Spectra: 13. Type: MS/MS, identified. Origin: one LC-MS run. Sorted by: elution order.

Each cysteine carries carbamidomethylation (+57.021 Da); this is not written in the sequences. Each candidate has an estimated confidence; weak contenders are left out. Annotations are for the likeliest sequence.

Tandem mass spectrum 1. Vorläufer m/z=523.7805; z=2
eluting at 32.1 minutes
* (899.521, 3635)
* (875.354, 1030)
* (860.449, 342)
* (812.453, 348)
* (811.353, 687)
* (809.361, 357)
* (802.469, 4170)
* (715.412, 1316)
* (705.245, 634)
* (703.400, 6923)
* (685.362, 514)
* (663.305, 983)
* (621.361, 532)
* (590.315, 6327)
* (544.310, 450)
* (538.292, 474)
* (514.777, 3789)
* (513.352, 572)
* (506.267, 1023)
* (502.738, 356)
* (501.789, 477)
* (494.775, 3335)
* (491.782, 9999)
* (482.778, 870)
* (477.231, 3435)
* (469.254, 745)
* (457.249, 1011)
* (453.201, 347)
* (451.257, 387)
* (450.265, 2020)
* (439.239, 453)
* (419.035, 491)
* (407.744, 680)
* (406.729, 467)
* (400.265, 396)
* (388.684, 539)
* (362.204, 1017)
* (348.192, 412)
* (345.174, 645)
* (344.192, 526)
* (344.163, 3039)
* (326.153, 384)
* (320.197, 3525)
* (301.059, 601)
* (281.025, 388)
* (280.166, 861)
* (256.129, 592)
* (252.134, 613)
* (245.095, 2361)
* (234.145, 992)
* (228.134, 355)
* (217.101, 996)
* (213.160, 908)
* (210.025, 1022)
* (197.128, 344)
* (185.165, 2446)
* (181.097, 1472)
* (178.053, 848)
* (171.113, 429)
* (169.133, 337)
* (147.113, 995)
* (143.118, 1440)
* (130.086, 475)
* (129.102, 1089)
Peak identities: 147.113: y1+, 234.145: y2+, 362.204: y3+, 477.231: y4+, 590.315: y5+, 703.400: y6+, 802.469: y7+, 899.521: y8+, 450.265: y8++, 245.095: b2+, 344.163: b3+, 457.249: b4+, 685.362: b6+, 129.102: y1-H2O+, 130.086: y1-NH3+, 344.192: y3-H2O+, 345.174: y3-NH3+, 181.097: b2-CH4SO+, 280.166: b3-CH4SO+, 326.153: b3-H2O+, 439.239: b4-H2O+, 621.361: b6-CH4SO+, 217.101: a2+, 491.782: parent-CH4SO++, 514.777: parent-H2O++, 169.133: internal PV-CO, 185.165: internal VI-CO, 197.128: internal PV, 213.160: internal VI
Best match: M(+15.99)PVILDQSK
Confidence in the match: 99%
Alternative assignments: nothing close

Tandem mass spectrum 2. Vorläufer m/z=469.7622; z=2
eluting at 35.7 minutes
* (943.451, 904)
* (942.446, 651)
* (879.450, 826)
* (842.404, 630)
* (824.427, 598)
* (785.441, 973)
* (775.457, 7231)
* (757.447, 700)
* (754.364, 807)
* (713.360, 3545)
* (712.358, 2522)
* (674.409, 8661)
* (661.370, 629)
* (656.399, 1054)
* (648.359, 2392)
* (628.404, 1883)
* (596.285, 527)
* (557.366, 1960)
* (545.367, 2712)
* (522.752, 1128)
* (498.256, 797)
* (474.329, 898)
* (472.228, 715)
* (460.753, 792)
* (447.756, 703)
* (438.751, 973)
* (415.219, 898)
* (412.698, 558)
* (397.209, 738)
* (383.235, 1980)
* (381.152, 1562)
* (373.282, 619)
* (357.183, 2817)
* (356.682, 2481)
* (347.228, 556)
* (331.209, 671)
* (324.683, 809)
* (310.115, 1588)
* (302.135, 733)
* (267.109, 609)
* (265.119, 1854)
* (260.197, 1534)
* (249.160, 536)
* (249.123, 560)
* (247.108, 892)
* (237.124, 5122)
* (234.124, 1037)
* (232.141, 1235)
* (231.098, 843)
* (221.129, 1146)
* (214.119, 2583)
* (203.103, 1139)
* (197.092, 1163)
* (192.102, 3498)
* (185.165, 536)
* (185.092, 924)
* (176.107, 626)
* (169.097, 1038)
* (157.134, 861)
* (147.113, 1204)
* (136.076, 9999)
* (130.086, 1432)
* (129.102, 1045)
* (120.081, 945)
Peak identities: 147.113: y1+, 260.197: y2+, 373.282: y3+, 474.329: y4+, 545.367: y5+, 674.409: y6+, 775.457: y7+, 265.119: b2+, 129.102: y1-H2O+, 130.086: y1-NH3+, 656.399: y6-H2O+, 757.447: y7-H2O+, 247.108: b2-H2O+, 237.124: a2+, 203.103: internal TE-CO, 231.098: internal TE, 302.135: internal TEA, 415.219: internal EATL, 136.076: imm. Y
Best match: YTEATLIK
Confidence in the match: 99%
Alternative assignments: nothing close

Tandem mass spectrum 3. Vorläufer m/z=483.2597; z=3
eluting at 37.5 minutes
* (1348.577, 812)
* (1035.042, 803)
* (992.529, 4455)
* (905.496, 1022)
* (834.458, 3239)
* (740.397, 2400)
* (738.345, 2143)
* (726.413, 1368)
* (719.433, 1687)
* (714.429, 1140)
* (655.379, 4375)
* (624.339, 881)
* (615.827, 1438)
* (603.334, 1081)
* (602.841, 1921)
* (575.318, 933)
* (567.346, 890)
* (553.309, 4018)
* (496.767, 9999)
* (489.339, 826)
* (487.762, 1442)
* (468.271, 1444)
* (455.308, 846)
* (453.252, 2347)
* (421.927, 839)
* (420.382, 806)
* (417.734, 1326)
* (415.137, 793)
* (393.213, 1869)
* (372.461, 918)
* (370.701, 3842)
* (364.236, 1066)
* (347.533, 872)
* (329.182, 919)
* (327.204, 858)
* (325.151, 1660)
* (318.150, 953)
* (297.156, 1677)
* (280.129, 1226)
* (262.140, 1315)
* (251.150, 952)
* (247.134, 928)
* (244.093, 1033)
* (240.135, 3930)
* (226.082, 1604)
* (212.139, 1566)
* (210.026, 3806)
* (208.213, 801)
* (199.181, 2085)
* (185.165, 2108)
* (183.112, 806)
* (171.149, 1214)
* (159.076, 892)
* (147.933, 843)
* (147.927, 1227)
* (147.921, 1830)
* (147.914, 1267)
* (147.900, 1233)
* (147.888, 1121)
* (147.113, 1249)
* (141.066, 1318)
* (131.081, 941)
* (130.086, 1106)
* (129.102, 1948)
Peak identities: 147.113: y1+, 489.339: y4+, 719.433: y6+, 834.458: y7+, 417.734: y7++, 905.496: y8+, 453.252: y8++, 992.529: y9+, 496.767: y9++, 553.309: y10++, 602.841: y11++, 244.093: b2+, 129.102: y1-H2O+, 130.086: y1-NH3+, 487.762: y9-H2O++, 226.082: b2-H2O+, 325.151: b3-H2O+, 327.204: internal NVI
Best match: ENVISADTEKTLK
Confidence in the match: 99%
Alternative assignments: nothing close

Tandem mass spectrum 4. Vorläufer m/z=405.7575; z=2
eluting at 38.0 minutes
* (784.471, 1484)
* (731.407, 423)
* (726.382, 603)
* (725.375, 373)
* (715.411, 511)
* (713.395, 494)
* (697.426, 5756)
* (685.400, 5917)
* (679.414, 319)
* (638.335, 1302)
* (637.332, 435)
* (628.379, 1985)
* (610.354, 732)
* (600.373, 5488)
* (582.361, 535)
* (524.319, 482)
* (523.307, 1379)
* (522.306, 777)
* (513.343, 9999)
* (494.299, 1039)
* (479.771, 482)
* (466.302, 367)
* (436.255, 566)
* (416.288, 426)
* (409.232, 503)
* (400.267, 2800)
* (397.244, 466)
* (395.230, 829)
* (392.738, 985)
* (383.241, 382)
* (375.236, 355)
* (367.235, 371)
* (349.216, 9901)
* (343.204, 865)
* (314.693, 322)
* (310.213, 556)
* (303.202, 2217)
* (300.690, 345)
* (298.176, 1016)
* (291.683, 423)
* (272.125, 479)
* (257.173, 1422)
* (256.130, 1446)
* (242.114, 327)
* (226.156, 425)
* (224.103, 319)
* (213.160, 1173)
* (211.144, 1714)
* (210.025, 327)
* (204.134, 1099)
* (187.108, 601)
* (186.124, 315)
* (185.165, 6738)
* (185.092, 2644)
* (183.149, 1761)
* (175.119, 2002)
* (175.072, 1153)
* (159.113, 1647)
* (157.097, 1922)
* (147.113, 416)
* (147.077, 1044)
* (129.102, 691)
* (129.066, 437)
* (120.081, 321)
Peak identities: 147.113: y1+, 204.134: y2+, 303.202: y3+, 416.288: y4+, 513.343: y5+, 257.173: y5++, 600.373: y6+, 300.690: y6++, 697.426: y7+, 349.216: y7++, 211.144: b2+, 298.176: b3+, 395.230: b4+, 129.102: y1-H2O+, 186.124: y2-H2O+, 187.108: y2-NH3+, 582.361: y6-H2O+, 291.683: y6-H2O++, 679.414: y7-H2O+, 183.149: a2+, 367.235: a4+, 397.244: parent-NH3++, 157.097: internal VG, 185.092: internal PS, 185.165: internal IV-CO, 213.160: internal IV, 310.213: internal PIV, 494.299: internal PSPIV
Best match: LPSPIVGK
Confidence in the match: 99%
Alternative assignments: nothing close

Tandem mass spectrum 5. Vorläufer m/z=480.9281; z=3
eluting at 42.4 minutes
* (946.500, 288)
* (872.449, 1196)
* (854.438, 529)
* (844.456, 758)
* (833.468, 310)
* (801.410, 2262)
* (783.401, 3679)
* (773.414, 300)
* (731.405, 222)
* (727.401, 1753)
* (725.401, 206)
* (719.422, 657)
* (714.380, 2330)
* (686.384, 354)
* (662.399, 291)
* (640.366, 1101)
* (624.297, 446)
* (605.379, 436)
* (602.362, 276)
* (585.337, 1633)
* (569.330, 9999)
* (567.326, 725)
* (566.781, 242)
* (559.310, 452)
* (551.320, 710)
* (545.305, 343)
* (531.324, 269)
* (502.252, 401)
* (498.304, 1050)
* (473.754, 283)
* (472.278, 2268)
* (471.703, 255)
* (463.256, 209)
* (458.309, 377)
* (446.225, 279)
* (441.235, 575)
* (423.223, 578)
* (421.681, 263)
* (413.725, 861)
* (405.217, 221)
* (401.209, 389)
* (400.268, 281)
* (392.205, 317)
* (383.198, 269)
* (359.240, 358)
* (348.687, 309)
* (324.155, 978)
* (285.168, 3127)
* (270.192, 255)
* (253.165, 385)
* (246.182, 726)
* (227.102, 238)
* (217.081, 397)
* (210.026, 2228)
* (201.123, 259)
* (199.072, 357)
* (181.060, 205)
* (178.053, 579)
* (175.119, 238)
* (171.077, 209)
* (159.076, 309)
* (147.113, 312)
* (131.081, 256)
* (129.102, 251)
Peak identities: 147.113: y1+, 246.182: y2+, 472.278: y4+, 569.330: y5+, 285.168: y5++, 640.366: y6+, 727.401: y7+, 270.192: b2+, 498.304: b4+, 585.337: b5+, 714.380: b6+, 801.410: b7+, 401.209: b7++, 872.449: b8+, 129.102: y1-H2O+, 551.320: y5-H2O+, 253.165: b2-NH3+, 567.326: b5-H2O+, 348.687: b6-H2O++, 783.401: b7-H2O+, 392.205: b7-H2O++, 854.438: b8-H2O+, 686.384: a6+, 773.414: a7+, 844.456: a8+, 131.081: internal SA-CO, 159.076: internal SA, 199.072: internal SE-H2O, 217.081: internal SE, 227.102: internal PE, 324.155: internal PPE, 423.223: internal PPEV
Best match: LRLDSESAPPEVK
Confidence in the match: 99%
Alternative assignments: nothing close
Likely interfering peptide: DKTTIIDGEGSAEAIKDR [z=4] - 175.119: y1+, 446.225: b4+, 531.324: y4+, 559.310: b5+, 602.362: y5+, 731.405: y6+, 946.500: y9+

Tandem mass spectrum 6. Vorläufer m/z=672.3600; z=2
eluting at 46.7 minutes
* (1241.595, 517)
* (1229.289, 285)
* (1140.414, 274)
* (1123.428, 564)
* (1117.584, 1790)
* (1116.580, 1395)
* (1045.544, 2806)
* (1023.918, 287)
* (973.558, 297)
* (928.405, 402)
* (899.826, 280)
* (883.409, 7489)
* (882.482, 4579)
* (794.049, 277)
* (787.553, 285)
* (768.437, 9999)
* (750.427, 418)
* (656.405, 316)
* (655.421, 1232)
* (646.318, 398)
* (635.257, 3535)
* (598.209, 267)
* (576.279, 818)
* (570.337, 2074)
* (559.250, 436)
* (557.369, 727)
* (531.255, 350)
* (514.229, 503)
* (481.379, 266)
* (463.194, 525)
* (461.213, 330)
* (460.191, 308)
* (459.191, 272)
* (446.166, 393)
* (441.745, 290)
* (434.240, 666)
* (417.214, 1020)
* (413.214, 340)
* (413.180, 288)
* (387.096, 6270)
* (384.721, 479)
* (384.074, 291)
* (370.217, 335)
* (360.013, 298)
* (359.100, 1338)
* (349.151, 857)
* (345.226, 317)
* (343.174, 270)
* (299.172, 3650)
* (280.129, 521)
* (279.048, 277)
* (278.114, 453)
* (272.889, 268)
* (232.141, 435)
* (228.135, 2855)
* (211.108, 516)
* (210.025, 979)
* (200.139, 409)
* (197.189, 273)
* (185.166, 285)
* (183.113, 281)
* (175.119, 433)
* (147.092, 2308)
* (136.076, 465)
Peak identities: 175.119: y1+, 232.141: y2+, 345.226: y3+, 570.337: y5+, 768.437: y7+, 384.721: y7++, 882.482: y8+, 441.745: y8++, 1045.544: y9+, 1116.580: y10+, 228.135: b2+, 299.172: b3+, 576.279: b5+, 750.427: y7-H2O+, 211.108: b2-NH3+, 559.250: b5-NH3+, 200.139: a2+, 278.114: internal YN, 349.151: internal NAY, 463.194: internal NAYN, 136.076: imm. Y, 1117.584: y10+ iso1
Best match: INAYNPTPQLGR
Confidence in the match: 99%
Alternative assignments: nothing close

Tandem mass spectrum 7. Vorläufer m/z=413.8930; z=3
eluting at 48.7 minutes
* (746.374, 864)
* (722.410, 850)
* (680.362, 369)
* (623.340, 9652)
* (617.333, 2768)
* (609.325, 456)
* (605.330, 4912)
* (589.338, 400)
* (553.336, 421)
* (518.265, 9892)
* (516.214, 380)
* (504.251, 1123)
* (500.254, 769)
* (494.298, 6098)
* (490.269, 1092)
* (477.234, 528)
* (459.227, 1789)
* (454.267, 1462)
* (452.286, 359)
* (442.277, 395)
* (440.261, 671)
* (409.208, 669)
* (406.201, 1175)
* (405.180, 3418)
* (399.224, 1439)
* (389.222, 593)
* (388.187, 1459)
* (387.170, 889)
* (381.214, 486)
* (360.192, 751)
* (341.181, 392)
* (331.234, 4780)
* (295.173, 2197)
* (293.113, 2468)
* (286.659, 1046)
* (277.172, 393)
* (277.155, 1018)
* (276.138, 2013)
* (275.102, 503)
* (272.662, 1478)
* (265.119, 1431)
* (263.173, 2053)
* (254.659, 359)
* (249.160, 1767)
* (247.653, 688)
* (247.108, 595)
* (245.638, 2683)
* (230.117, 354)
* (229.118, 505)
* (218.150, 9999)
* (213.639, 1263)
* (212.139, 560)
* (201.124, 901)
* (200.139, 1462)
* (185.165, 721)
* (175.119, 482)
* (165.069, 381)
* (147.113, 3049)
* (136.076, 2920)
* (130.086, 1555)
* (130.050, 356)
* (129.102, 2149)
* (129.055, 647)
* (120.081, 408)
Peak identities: 147.113: y1+, 218.150: y2+, 331.234: y3+, 494.298: y4+, 247.653: y4++, 623.340: y5+, 722.410: y6+, 276.138: b2+, 405.180: b3+, 518.265: b4+, 617.333: b5+, 746.374: b6+, 129.102: y1-H2O+, 130.086: y1-NH3+, 200.139: y2-H2O+, 201.124: y2-NH3+, 605.330: y5-H2O+, 212.139: b2-CH4SO+, 341.181: b3-CH4SO+, 387.170: b3-H2O+, 454.267: b4-CH4SO+, 500.254: b4-H2O+, 553.336: b5-CH4SO+, 490.269: a4+, 589.338: a5+, 229.118: internal VE, 249.160: internal YI-CO, 265.119: internal EY-CO, 275.102: internal EY-H2O, 277.155: internal YI, 293.113: internal EY, 388.187: internal EYI-H2O, 406.201: internal EYI, 477.234: internal EYIA, 136.076: imm. Y
Best match: M(+15.99)KELVEYIAK
Confidence in the match: 99%
Alternative assignments: nothing close

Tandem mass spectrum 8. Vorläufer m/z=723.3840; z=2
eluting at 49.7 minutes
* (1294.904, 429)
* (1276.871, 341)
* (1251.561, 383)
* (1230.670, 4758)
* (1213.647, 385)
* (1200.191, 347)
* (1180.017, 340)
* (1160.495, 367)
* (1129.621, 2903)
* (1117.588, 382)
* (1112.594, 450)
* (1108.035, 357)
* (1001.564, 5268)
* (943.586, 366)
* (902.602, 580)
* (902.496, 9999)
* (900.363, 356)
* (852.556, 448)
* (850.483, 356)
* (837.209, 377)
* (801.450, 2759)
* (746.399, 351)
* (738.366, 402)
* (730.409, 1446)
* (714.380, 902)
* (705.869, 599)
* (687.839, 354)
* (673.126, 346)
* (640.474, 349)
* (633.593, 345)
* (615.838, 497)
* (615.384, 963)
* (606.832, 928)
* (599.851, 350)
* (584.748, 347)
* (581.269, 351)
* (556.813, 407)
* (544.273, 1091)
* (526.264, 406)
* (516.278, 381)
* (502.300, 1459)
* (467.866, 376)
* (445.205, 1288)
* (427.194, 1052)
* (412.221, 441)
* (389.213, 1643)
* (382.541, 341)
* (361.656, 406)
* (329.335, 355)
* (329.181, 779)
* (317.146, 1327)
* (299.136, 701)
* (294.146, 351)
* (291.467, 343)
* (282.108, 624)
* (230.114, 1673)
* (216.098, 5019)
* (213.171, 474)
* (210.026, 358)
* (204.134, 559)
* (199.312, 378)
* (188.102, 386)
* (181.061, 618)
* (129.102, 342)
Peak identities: 204.134: y2+, 389.213: y4+, 502.300: y5+, 615.384: y6+, 730.409: y7+, 801.450: y8+, 902.496: y9+, 1001.564: y10+, 1129.621: y11+, 1230.670: y12+, 615.838: y12++, 216.098: b2+, 317.146: b3+, 445.205: b4+, 544.273: b5+, 129.102: y1-H2O+, 1112.594: y11-NH3+, 1213.647: y12-NH3+, 606.832: y12-H2O++, 299.136: b3-H2O+, 427.194: b4-H2O+, 526.264: b5-H2O+, 188.102: a2+, 516.278: a5+, 714.380: parent-H2O++, 230.114: internal QT, 329.181: internal TQV
Best match: SQTQVTADIINAGK
Confidence in the match: 99%
Alternative assignments: nothing close

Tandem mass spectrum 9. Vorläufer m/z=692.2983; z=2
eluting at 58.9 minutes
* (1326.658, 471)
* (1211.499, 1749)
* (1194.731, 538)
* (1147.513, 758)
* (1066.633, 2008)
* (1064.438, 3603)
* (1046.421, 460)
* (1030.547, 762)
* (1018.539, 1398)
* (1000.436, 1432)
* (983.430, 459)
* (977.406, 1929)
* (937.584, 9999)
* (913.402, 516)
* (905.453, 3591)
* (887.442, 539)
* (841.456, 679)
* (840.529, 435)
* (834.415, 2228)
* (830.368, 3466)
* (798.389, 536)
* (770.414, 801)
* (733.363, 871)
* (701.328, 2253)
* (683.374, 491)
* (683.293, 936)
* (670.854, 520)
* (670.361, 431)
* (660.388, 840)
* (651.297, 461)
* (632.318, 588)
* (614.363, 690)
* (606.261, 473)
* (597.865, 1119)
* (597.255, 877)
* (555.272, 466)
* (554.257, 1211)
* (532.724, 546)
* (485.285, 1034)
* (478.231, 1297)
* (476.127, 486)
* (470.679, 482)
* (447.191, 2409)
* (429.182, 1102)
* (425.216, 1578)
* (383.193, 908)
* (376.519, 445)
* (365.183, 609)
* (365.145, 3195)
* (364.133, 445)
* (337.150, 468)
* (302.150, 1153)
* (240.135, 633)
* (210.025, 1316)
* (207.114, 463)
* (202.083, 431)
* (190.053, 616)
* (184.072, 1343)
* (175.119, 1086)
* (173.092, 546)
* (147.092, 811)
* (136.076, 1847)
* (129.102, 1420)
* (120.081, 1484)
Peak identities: 175.119: y1+, 425.216: y3+, 554.257: y4+, 701.328: y5+, 830.368: y6+, 977.406: y7+, 1064.438: y8+, 532.724: y8++, 1211.499: y9+, 606.261: y9++, 173.092: b2+, 1046.421: b9+, 913.402: y7-CH4SO+, 1000.436: y8-CH4SO+, 1147.513: y9-CH4SO+, 597.255: y9-H2O++, 302.150: b3-H2O+, 683.293: parent-H2O++, 120.081: imm. F, 136.076: imm. Y
Best match: ATFSM(+15.99)EFESYR
Confidence in the match: 99%
Alternative assignments: nothing close

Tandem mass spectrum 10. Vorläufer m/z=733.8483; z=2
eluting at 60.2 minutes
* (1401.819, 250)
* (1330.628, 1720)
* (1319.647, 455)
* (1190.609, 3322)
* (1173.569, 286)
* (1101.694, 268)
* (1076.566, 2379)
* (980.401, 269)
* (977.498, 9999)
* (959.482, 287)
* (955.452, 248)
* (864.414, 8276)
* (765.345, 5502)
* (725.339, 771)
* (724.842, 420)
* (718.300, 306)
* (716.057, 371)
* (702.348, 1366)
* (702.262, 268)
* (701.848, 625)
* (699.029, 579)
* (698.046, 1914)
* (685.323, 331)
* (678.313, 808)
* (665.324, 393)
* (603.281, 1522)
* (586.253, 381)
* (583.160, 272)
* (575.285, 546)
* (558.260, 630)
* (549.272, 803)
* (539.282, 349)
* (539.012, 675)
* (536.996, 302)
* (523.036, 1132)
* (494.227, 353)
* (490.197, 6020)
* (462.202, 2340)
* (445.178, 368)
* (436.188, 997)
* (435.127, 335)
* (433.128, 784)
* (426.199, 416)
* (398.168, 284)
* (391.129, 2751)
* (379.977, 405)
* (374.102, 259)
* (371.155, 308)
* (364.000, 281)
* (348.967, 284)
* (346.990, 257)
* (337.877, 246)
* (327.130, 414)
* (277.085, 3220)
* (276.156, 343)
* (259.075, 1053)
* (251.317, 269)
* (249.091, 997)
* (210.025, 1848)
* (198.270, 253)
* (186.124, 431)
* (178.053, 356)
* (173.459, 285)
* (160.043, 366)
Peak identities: 276.156: y2+, 436.188: y3+, 549.272: y4+, 678.313: y5+, 765.345: y6+, 864.414: y7+, 977.498: y8+, 1076.566: y9+, 1190.609: y10+, 1319.647: y11+, 277.085: b2+, 391.129: b3+, 490.197: b4+, 603.281: b5+, 702.348: b6+, 959.482: y8-H2O+, 259.075: b2-H2O+, 327.130: b3-CH4SO+, 374.102: b3-NH3+, 426.199: b4-CH4SO+, 539.282: b5-CH4SO+, 586.253: b5-NH3+, 685.323: b6-NH3+, 249.091: a2+, 462.202: a4+, 575.285: a5+, 701.848: parent-CH4SO++, 724.842: parent-H2O++, 725.339: parent-NH3++
Best match: M(+15.99)ENVIVSELCEK
Confidence in the match: 99%
Alternative assignments: nothing close

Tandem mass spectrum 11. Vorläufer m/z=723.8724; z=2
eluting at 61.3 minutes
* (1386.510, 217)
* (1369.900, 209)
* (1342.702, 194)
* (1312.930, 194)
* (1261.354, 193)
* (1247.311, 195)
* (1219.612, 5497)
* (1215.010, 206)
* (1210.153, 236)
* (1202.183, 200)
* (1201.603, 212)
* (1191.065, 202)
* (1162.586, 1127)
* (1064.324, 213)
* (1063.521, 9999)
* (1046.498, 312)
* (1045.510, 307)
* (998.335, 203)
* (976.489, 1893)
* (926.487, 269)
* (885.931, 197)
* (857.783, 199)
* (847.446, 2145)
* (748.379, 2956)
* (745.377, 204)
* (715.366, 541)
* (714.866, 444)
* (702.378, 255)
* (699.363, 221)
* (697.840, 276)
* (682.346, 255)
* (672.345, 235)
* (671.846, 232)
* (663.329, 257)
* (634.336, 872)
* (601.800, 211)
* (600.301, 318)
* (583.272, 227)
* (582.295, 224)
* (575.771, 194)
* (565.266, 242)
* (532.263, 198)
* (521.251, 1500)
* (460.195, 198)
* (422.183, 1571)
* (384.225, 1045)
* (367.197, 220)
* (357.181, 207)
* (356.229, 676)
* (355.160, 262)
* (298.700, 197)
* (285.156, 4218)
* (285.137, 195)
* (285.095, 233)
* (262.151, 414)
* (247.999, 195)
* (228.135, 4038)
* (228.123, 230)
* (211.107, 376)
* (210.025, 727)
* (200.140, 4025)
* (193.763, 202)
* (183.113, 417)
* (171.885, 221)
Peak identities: 262.151: y2+, 422.183: y3+, 521.251: y4+, 634.336: y5+, 748.379: y6+, 847.446: y7+, 976.489: y8+, 1063.521: y9+, 532.263: y9++, 1162.586: y10+, 1219.612: y11+, 228.135: b2+, 285.156: b3+, 384.225: b4+, 600.301: b6+, 699.363: b7+, 926.487: b9+, 1045.510: y9-H2O+, 1046.498: y9-NH3+, 1201.603: y11-H2O+, 601.800: y11-NH3++, 211.107: b2-NH3+, 367.197: b4-NH3+, 582.295: b6-H2O+, 583.272: b6-NH3+, 682.346: b7-NH3+, 200.140: a2+, 356.229: a4+, 714.866: parent-H2O++, 715.366: parent-NH3++
Best match: NLGVSEVNLVCSR
Confidence in the match: 99%
Alternative assignments: nothing close

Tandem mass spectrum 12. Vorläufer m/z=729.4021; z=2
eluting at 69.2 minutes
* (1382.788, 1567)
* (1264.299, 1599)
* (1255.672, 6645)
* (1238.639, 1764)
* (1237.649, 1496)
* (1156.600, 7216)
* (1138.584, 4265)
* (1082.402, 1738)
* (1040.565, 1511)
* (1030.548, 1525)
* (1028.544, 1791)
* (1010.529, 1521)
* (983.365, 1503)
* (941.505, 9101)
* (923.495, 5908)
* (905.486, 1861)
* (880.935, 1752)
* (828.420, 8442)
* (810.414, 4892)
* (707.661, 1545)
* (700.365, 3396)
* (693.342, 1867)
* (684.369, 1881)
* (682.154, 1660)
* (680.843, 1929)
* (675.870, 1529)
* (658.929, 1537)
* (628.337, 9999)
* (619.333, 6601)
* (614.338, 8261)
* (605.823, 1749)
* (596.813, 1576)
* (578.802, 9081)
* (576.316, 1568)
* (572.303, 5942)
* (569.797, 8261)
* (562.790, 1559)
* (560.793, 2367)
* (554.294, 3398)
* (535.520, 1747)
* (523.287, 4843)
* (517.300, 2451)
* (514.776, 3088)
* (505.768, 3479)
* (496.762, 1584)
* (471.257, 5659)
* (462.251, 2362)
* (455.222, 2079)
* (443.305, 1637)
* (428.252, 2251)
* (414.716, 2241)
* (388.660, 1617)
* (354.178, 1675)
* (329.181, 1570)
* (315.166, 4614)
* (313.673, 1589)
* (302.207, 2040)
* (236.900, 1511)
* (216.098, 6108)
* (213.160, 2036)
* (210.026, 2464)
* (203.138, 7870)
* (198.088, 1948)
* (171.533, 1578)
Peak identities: 203.138: y2+, 302.207: y3+, 517.300: y5+, 572.303: b6+, 700.365: b8+, 828.420: b10+, 414.716: b10++, 941.505: b11+, 471.257: b11++, 1028.544: b12+, 514.776: b12++, 1156.600: b13+, 578.802: b13++, 1255.672: b14+, 628.337: b14++, 354.178: b4-H2O+, 455.222: b5-H2O+, 554.294: b6-H2O+, 810.414: b10-H2O+, 923.495: b11-H2O+, 462.251: b11-H2O++, 1010.529: b12-H2O+, 505.768: b12-H2O++, 1138.584: b13-H2O+, 569.797: b13-H2O++, 1237.649: b14-H2O+, 1238.639: b14-NH3+, 619.333: b14-H2O++, 675.870: b15-H2O++, 216.098: a3+, 213.160: internal VL, 315.166: internal SQV, 329.181: internal ISQ, 428.252: internal ISQV
Best match: EGGKTVGAGAISQVLA
Confidence in the match: 90%
Alternative assignments: nothing close

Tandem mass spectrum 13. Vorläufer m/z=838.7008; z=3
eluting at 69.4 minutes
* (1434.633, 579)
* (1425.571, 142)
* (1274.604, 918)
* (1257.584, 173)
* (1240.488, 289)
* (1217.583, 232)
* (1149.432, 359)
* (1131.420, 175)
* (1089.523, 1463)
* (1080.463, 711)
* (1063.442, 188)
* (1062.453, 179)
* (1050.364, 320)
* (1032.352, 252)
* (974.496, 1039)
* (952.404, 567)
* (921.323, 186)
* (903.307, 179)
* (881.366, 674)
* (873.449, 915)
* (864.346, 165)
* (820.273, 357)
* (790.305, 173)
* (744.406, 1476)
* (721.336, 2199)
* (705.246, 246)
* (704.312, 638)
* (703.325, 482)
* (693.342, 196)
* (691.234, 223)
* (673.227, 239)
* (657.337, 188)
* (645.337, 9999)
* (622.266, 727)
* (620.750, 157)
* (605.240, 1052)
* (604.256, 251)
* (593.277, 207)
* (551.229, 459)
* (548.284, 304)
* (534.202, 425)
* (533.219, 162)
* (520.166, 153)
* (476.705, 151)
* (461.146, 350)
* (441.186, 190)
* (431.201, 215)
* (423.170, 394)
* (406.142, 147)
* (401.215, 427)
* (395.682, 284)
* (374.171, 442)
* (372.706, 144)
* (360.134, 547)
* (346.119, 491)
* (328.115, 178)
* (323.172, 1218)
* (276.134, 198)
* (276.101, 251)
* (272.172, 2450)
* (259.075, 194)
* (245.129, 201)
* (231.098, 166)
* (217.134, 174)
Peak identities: 272.172: y2+, 401.215: y3+, 548.284: y4+, 645.337: y5+, 323.172: y5++, 744.406: y6+, 372.706: y6++, 873.449: y7+, 974.496: y8+, 1089.523: y9+, 1217.583: y10+, 1274.604: y11+, 1434.633: y12+, 276.101: b2+, 423.170: b3+, 551.229: b4+, 622.266: b5+, 721.336: b6+, 881.366: b7+, 952.404: b8+, 1080.463: b9+, 1240.488: b10+, 1425.571: b12+, 1257.584: y11-NH3+, 259.075: b2-NH3+, 406.142: b3-NH3+, 533.219: b4-H2O+, 534.202: b4-NH3+, 604.256: b5-H2O+, 605.240: b5-NH3+, 657.337: b6-CH4SO+, 703.325: b6-H2O+, 704.312: b6-NH3+, 864.346: b7-NH3+, 1062.453: b9-H2O+, 1063.442: b9-NH3+, 693.342: a6+, 217.134: internal PF-CO, 231.098: internal TE, 245.129: internal PF, 276.134: internal FQ, 346.119: internal QCG, 360.134: internal CAQ, 374.171: internal PFE, 461.146: internal CGQD, 520.166: internal CAQC
Best match: QM(+15.99)FQAVCAQCGQDTEVPFEPR
Confidence in the match: 99%
Alternative assignments: nothing close

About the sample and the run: Species: Dehalococcoides mccartyi CBDB1. The study examines how the proteome and the lysine acetylome of the organohalide-respiring bacterium Dehalococcoides mccartyi strain CBDB1 change across growth phases when it grows on 1,2,3-trichlorobenzene. Triplicate cultures were harvested in exponential and stationary phase. A second experiment also covered the inoculum and a control culture without electron acceptor, alongside transcript quantification of reductive dehalogenase genes. Experimental condition: strain: CBDB1; material: cells; medium: carbonate-buffered synthetic medium with acetate, hydrogen and 1,2,3-trichlorobenzene. Protease: trypsin.